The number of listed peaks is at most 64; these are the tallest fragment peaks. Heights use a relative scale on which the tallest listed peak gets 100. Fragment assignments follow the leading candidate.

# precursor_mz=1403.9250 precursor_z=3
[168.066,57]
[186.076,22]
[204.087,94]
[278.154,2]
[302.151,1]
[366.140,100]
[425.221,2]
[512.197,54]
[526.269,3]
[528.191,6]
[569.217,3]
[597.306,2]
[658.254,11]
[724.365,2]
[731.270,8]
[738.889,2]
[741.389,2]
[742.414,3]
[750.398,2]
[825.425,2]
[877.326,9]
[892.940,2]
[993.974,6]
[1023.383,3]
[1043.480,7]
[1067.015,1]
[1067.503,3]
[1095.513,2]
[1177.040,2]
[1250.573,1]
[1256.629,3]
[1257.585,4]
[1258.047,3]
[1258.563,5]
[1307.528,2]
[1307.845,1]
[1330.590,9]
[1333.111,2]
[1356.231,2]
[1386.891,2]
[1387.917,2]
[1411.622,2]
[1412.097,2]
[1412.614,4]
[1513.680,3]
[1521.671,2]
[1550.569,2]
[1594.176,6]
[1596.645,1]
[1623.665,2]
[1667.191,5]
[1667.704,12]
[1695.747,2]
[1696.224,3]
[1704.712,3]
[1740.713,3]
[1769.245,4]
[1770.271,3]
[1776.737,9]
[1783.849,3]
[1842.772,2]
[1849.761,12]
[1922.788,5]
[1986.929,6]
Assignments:
y2 278.15
y3 425.22
y4 526.27
y5 597.31
y7 825.43
y9 1043.48
b7 741.39
b7-NH3 724.37
HexNAc-2H2O oxonium 168.07
HexNAc-H2O oxonium 186.08
HexNAc oxonium 204.09
HexHexNAc oxonium 366.14
HexHexNAcFuc oxonium 512.20
Hex2HexNAc oxonium 528.19
Y1²⁺ 993.97
Y1+Fuc²⁺ 1067.02
Y2²⁺ 1095.51
Y4²⁺ 1257.59
Y1 1986.93
Peptide call: ALSQQNVSMDLATFMK carrying about 2426 Da of N-glycan of unsettled composition 90%
Precursor neutral mass: 4208.753 Da

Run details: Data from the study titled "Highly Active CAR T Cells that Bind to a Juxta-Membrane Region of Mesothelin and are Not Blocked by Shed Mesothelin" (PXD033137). The sample was taken from Homo sapiens. The study maps the protease cleavage sites that release shed mesothelin (MSLN) from cells, to support an antibody and CAR T cells that bind the juxta-membrane region. Shed MSLN was immunoaffinity-purified from patient ascites, fractionated and trypsin-digested to identify its C-terminal ends by LC-MS. Experimental condition: extract: anti-MSLN affinity-purified shed MSLN, trypsin digest; fraction: pooled fractions. Proteolysis: trypsin. Acquisition was done on Orbitrap Fusion.